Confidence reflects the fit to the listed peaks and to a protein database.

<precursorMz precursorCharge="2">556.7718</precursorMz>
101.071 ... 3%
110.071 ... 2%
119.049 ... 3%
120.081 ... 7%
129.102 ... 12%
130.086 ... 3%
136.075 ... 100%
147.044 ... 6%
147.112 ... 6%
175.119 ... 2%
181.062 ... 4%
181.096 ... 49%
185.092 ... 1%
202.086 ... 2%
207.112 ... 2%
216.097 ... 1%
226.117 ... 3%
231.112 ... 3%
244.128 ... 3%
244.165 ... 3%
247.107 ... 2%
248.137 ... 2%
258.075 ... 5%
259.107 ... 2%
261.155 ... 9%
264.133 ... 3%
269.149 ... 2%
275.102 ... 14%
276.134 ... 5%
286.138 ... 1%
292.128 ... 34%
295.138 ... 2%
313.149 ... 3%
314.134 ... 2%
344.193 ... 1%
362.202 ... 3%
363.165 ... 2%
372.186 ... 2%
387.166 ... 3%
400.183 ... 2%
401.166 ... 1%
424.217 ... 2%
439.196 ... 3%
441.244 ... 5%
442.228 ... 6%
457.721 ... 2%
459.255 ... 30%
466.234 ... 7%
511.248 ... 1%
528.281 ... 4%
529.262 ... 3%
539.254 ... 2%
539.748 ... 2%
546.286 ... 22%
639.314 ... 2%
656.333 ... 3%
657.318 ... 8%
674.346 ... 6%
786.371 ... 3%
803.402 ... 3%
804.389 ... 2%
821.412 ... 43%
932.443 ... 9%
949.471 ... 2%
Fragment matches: 147.112 y1, 261.155 y2, 362.202 y3, 459.255 y4, 546.286 y5, 674.346 y6, 821.412 y7, 949.471 y8, 292.128 b2, 439.196 b3, 129.102 y1-H2O, 130.086 y1-NH3, 244.128 y2-NH3, 344.193 y3-H2O, 441.244 y4-H2O, 442.228 y4-NH3, 528.281 y5-H2O, 529.262 y5-NH3, 656.333 y6-H2O, 657.318 y6-NH3, 803.402 y7-H2O, 804.389 y7-NH3, 932.443 y8-NH3, 466.234 y8-H2O++, 275.102 b2-NH3, 264.133 a2, 185.092 int. SP, 216.097 int. QS, 248.137 int. QF-CO, 276.134 int. QF, 286.138 int. SPT, 295.138 int. QSP-H2O, 313.149 int. QSP, 363.165 int. FQS, 400.183 int. SPTN, 101.071 Q immonium, 120.081 F immonium, 136.075 Y immonium
Match: YQFQSPTNK
Confidence in the match: 99%
Runners-up: n/a
Chemical formula: C50H73N13O16
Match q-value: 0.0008
From protein: Uncharacterized protein (DDB_G0290371, Q54G71)
Organism: Dictyostelium discoideum

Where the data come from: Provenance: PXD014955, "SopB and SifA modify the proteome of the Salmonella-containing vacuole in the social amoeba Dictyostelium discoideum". The study's record names Dictyostelium discoideum and Salmonella enterica subsp. enterica serovar Typhimurium str. 14028S. Protein digestion was performed with trypsin. The peptide ions were fragmented by HCD; the mass spectrometer was Q Exactive.